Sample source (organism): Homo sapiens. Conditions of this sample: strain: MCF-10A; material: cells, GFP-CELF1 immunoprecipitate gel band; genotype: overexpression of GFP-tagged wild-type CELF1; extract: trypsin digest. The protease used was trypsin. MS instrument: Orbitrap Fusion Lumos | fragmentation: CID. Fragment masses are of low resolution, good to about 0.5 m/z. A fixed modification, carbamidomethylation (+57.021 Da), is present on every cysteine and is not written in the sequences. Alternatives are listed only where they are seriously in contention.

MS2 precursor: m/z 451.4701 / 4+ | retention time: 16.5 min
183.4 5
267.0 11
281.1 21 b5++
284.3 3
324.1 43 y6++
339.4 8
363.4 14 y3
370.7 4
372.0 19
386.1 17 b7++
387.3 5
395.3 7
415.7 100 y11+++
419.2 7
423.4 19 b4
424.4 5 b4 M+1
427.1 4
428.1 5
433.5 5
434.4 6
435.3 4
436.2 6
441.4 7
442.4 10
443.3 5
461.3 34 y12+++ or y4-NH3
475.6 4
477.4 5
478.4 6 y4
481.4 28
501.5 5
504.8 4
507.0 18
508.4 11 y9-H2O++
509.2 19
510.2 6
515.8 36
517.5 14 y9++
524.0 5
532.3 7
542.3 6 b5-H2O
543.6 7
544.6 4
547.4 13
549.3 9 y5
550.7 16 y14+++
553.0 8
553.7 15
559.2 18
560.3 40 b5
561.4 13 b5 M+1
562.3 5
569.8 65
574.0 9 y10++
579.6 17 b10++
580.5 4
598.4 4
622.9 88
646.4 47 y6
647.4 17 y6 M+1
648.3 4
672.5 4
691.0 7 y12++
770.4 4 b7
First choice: PGMHHPIQMKPADSEK
How sure: high
Monoisotopic mass: 1801.8604 Da
Matched intensity: 48%
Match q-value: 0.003
Measured neutral mass: 1801.851 Da
Peptide ends: one end was not made by the enzyme
Residues whose order the peaks leave open: P1-G2, M3-H4, Q8-K10, S14-K16